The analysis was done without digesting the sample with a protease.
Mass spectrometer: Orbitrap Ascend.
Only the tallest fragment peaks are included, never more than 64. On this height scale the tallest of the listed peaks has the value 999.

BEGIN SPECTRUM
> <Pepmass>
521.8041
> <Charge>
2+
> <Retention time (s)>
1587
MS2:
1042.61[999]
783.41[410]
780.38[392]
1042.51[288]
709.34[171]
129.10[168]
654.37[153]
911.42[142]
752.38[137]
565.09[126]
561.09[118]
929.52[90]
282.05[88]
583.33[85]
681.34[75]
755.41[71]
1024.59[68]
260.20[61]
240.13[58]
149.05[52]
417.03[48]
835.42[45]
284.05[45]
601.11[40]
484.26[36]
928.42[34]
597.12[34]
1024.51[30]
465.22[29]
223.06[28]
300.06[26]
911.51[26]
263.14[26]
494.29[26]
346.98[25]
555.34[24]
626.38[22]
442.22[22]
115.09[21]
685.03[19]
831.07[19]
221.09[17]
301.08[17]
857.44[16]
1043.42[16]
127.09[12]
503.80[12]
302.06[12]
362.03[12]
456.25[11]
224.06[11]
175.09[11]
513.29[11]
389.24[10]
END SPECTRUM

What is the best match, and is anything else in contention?
  RQAQVAEKL (confidence 0.99)

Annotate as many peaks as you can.
260.20 y2+; 389.24 y3+; 484.26 b4+; 583.33 b5+; 654.37 b6+; 783.41 b7+; 911.51 b8+; 555.34 a5+; 626.38 a6+; 755.41 a7+; 513.29 precursor-NH3++; 1042.61 precursor+

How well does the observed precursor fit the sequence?
The expected m/z is 521.8038, making the error +0.5 ppm.

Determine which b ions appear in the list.
b4, b5, b6, b7 and b8.

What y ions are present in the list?
y2 and y3.

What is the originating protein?
ADP-ribosylation factor GTPase-activating protein 2 (ARFGAP2, Q8N6H7), residues 246 to 254.